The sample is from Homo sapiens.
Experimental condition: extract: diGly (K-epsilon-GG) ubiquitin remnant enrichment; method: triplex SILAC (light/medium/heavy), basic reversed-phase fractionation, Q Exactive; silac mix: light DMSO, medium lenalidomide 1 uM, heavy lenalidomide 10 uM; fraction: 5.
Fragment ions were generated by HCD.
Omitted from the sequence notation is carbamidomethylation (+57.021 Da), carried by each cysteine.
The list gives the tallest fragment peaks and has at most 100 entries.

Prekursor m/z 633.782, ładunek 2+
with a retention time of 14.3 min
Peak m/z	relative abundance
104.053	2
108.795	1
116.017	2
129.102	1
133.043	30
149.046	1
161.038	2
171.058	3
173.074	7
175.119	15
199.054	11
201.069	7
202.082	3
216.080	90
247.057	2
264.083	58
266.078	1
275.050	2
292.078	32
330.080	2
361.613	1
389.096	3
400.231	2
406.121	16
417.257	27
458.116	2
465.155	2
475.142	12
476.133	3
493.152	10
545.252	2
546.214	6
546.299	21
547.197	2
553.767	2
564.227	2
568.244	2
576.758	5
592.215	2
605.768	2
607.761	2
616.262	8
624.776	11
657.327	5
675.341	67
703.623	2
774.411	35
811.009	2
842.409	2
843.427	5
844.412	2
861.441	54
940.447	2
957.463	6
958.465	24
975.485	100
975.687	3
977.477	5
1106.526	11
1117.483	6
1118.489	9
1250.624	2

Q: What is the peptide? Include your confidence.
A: CMNSVEEKRN [99%]

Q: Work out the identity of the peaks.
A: imm M 104.053, a1 133.043, int NS 202.082, a2 264.083, b2 292.078, b3-NH3 389.096, y3-NH3 400.231, b3 406.121, y3 417.257, a4 465.155, b4-H2O 475.142, b4 493.152, y9-NH3^2+ 545.252, y4 546.299, y9^2+ 553.767, parent-H2O^2+ 624.776, y5-H2O 657.327, y5 675.341, y6 774.411, y7-H2O 843.427, y7-NH3 844.412, y7 861.441, y8-NH3 958.465, y8 975.485, y9 1106.526, b9-NH3 1117.483, b9-NH3 isotope 1118.489

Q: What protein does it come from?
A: Lysosomal-associated transmembrane protein 5 (LAPTM5, Q13571), residues 218 to 227.

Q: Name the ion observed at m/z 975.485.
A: The peak at m/z 975.485 is the ion y8, which here means the last 8 residues (NSVEEKRN), charge 1+.